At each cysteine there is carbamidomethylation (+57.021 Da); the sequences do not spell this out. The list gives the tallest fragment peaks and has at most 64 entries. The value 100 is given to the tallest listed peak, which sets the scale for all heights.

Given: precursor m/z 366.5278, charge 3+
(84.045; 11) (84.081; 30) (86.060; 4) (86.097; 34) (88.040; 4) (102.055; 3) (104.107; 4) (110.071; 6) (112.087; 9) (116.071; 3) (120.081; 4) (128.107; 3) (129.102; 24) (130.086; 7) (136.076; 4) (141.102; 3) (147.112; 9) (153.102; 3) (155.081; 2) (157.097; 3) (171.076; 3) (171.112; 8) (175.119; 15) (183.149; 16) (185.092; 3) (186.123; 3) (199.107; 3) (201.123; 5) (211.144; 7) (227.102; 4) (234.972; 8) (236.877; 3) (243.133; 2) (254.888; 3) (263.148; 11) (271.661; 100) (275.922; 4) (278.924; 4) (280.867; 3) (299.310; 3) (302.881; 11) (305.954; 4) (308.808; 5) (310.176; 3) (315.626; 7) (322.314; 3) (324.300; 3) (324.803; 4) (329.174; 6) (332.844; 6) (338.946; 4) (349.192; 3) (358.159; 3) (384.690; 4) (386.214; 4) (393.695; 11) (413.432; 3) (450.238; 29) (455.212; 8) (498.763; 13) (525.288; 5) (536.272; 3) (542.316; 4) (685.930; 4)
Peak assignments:
84.045 imm. E-H2O
86.097 imm. L/I
88.040 imm. D
102.055 imm. E
112.087 imm. R-NH3
171.112 a_2
175.119 y_1
183.149 internal PL-CO
199.107 b_2
211.144 internal PL
243.133 internal LE
263.148 y_4-NH3²⁺
271.661 y_4²⁺
329.174 y_5²⁺
332.844 y_8³⁺
358.159 internal LED
384.690 y_6-H2O²⁺
393.695 y_6²⁺
450.238 y_7²⁺
455.212 internal PLED
498.763 y_8²⁺
525.288 y_4-NH3
542.316 y_4
Shortlist:
1) TPLEDPNRR	99%
Formula: C45H76N16O16; Monoisotopic mass: 1096.5625 Da; Intensity explained: 59%; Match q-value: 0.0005; Source protein: Phosphorylase b kinase regulatory subunit beta (Phkb, Q7TSH2); Location: 332-340; Protein's organism: Mus musculus; Measured neutral mass: 1096.562 Da; Order not fixed by the main ion series: P6-R8

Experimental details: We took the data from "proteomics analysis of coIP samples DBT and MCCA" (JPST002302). Source species: Mus musculus. Recorded for this sample: treatment: IgG control pull-down. Peptides were produced with trypsin as the protease. Data were collected with HCD fragmentation on Q Exactive.